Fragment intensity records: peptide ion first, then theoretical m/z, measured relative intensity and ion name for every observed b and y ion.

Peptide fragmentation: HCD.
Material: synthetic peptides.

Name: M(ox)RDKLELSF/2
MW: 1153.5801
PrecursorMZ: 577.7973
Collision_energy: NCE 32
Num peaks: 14
166.086 59 y1
253.118 100 y2
304.144 3 b2
330.679 11 b5^2
366.202 10 y3
395.200 40 b6^2
419.171 15 b3
451.742 66 b7^2
495.258 43 b8^2
547.266 18 b4
660.350 32 b5
789.392 73 b6
902.476 35 b7
989.508 5 b8

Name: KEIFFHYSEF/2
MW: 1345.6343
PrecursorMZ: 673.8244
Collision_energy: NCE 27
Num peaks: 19
166.086 34 y1
258.145 16 b2
295.129 12 y2
371.229 23 b3
382.161 15 y3
401.716 30 b6^2
483.248 23 b7^2
518.297 11 b4
526.764 43 b8^2
591.285 100 b9^2
682.283 58 y5
802.425 68 b6
829.352 30 y6
965.488 42 b7
976.420 40 y7
1052.520 22 b8
1089.504 57 y8
1181.563 14 b9
1218.547 44 y9

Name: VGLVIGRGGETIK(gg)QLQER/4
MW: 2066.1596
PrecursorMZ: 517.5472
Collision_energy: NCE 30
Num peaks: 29
157.097 25 b2
175.119 18 y1
270.181 53 b3
273.156 1 y4^2
304.162 16 y2
337.185 2 y5^2
369.250 7 b4
432.220 40 y3
458.254 47 y6^2
482.334 2 b5
510.278 1 y12^3
514.796 13 y7^2
520.298 2 b11^2
529.285 17 y13^3
545.304 63 y4
565.320 5 y8^2
566.980 29 y14^3
588.676 1 b16^3
600.003 39 y15^3
637.697 16 y16^3
656.704 29 y17^3
673.363 91 y5
764.913 5 y12^2
793.424 63 y13^2
849.966 100 y14^2
899.500 52 y15^2
915.501 46 y6
1028.585 4 y7
1039.589 4 b11

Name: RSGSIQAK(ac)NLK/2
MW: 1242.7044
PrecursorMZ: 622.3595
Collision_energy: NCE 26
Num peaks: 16
147.113 53 y1
260.197 37 y2
374.240 39 y3
435.743 34 b8^2
492.765 44 b9^2
501.278 22 b5
544.345 17 y4
549.307 73 b10^2
615.382 24 y5
629.337 54 b6
700.374 43 b7
743.441 12 y6
870.479 78 b8
984.522 100 b9
1087.611 18 y10
1097.606 81 b10

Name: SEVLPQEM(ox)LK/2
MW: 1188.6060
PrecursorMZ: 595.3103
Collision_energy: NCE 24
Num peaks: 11
217.082 29 b2
316.150 60 b3
381.197 15 y6^2
429.234 16 b4
437.739 7 y7^2
487.273 3 y8^2
536.275 1 y4
664.333 1 y5
761.386 100 y6
874.470 23 y7
973.539 12 y8

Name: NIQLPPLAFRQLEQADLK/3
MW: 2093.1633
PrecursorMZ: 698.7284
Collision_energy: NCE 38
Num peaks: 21
147.113 51 y1
228.134 53 b2
260.197 82 y2
356.193 69 b3
375.224 21 y3
446.261 12 y4
469.277 4 b4
574.320 9 y5
624.341 2 y10^2
659.859 6 y11^2
703.362 4 y6
716.401 6 y12^2
764.928 39 y13^2
813.454 100 y14^2
869.996 7 y15^2
1100.606 7 y9
1247.674 8 y10
1318.711 8 y11
1431.795 3 y12
1528.848 17 y13
1625.901 9 y14

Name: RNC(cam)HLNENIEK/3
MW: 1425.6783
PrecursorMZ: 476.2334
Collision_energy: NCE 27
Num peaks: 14
147.113 35 y1
276.155 6 y2
284.624 29 b4^2
341.166 18 b5^2
398.188 18 b6^2
431.182 12 b3
462.709 18 b7^2
519.730 100 b8^2
568.241 53 b4
576.272 41 b9^2
640.794 35 b10^2
681.325 6 b5
746.368 35 y6
859.452 18 y7

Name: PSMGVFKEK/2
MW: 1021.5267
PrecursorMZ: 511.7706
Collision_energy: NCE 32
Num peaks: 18
147.113 20 y1
185.092 52 b2
316.133 5 b3
354.208 1 y6^2
373.154 9 b4
404.250 18 y3
419.728 5 y7^2
438.718 2 b8^2
463.244 8 y8^2
472.222 7 b5
551.319 31 y4
619.291 4 b6
650.387 8 y5
707.409 54 y6
747.386 3 b7
838.449 59 y7
876.428 5 b8
925.481 100 y8

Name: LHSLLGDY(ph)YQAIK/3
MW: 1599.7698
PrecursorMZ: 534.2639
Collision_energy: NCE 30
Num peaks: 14
147.113 100 y1
251.150 46 b2
260.197 34 y2
331.234 45 y3
338.182 21 b3
451.266 56 b4
459.293 44 y4
519.221 14 y8^2
564.350 15 b5
622.356 39 y5
865.386 53 y6
979.428 39 b8
980.412 15 y7
1037.434 16 y8

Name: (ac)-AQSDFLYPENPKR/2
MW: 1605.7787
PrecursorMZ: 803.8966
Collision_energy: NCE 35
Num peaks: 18
175.119 17 y1
242.114 59 b2
303.214 1 y2
329.146 9 b3
370.706 5 y6^2
400.267 16 y3
444.173 49 b4
452.238 3 y7^2
514.310 21 y4
591.241 20 b5
643.352 4 y5
704.325 2 b6
740.405 100 y6
903.468 54 y7
1016.552 26 y8
1163.621 17 y9
1278.648 9 y10
1365.680 12 y11

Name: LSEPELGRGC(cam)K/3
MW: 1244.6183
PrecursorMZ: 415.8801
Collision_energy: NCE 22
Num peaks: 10
201.123 12 b2
289.147 2 y5^2
345.689 3 y6^2
410.211 5 y7^2
458.737 96 y8^2
523.258 32 y9^2
566.774 100 y10^2
577.287 3 y5
690.372 3 y6
916.467 3 y8